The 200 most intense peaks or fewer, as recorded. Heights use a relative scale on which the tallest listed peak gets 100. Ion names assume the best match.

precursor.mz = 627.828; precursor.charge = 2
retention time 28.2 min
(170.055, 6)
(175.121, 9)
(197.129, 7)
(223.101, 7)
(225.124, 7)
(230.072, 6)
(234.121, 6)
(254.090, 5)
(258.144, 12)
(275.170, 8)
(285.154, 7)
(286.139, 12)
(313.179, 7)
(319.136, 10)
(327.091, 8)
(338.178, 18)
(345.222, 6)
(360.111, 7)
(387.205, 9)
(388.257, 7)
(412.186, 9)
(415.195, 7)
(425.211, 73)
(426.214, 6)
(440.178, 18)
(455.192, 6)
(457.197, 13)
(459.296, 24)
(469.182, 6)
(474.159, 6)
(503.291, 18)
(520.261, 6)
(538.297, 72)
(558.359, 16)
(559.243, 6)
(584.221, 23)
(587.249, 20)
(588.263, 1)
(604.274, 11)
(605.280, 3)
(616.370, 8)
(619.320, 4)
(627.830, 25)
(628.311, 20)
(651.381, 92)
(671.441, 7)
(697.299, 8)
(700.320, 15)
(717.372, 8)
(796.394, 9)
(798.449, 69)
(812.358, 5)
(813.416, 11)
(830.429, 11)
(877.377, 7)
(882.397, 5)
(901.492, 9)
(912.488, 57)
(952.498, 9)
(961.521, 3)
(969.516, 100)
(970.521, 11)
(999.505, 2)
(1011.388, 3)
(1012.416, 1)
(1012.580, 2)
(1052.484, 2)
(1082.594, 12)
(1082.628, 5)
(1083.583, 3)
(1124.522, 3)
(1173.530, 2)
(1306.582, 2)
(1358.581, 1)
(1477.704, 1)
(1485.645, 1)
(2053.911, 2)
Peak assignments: 175.121 = y1 +R, 338.178 = y2 +Y, 425.211 = y3 +S, 538.297 = y4 +L, 651.381 = y5 +L, 798.449 = y6 +F, 912.488 = y7 +N, 969.516 = y8 +G, 1082.594 = y9 +I, 286.139 = b3 +GDI, 457.197 = b5 +GN, 604.274 = b6 +F, 830.429 = b8 +LL, 952.498 = y8-NH3, 440.178 = b5-NH3, 587.249 = b6-NH3, 700.320 = b7-NH3, 813.416 = b8-NH3, 258.144 = a3, 619.320 = p-NH3++, 285.154 = internal IGN, 319.136 = internal GNF, 426.214 = y3 isotope, 605.280 = b6 isotope, 970.521 = y8 isotope
Hits:
1. GDIGNFLLSYR | 99%
Modified residues: none
Calculated monoisotopic mass: 1253.6404 Da
Backbone bonds with an ion: 9 of 10
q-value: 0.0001
Source protein: Saxitoxin and tetrodotoxin-binding protein 1 (A0A8C4IPC3)
Residues: 142-152
Organism: Dicentrarchus labrax
Neutral mass: 1253.641 Da

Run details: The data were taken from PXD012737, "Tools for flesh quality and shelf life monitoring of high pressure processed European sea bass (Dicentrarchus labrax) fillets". This sample is of Dicentrarchus labrax origin. The sample was digested using trypsin. Which instrument? TripleTOF 5600.